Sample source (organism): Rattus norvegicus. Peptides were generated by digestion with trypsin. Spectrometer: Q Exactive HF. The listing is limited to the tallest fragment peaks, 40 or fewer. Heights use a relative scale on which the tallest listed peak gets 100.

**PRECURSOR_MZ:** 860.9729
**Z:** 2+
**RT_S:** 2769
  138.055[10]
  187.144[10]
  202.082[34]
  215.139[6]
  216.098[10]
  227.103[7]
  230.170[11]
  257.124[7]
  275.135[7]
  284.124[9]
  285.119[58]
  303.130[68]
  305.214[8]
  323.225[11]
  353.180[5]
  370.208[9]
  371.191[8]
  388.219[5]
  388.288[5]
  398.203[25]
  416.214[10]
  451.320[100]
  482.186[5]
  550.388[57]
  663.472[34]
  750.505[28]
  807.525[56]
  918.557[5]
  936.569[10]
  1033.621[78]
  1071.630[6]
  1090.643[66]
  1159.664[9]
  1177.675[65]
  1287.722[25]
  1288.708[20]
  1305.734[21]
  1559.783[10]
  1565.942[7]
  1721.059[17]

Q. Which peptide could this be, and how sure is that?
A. SNTIQSGPEGSLVK(tmtpro)
Assignment confidence: very high, 99%
Competing matches: none

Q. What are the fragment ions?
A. 187.144 = int. TI-CO; 202.082 = b2; 215.139 = int. TI; 216.098 = int. NT; 227.103 = int. PE; 275.135 = a3; 284.124 = int. GPE; 285.119 = b3-H2O; 303.130 = b3; 305.214 = whole tag; 388.219 = a4; 398.203 = b4-H2O; 416.214 = b4; 451.320 = y1; 550.388 = y2; 663.472 = y3; 750.505 = y4; 807.525 = y5; 918.557 = y6-H2O; 936.569 = y6; 1033.621 = y7; 1090.643 = y8; 1159.664 = y9-H2O; 1177.675 = y9; 1287.722 = y10-H2O; 1288.708 = y10-NH3; 1305.734 = y10

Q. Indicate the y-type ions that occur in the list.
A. y1, y2, y3, y4, y5, y6, y7, y8, y9 and y10.

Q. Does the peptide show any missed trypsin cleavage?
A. No.

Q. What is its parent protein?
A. Volume-regulated anion channel subunit LRRC8C (Lrrc8c, Q498T9), residues 196 to 209.

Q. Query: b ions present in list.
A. b2, b3 and b4.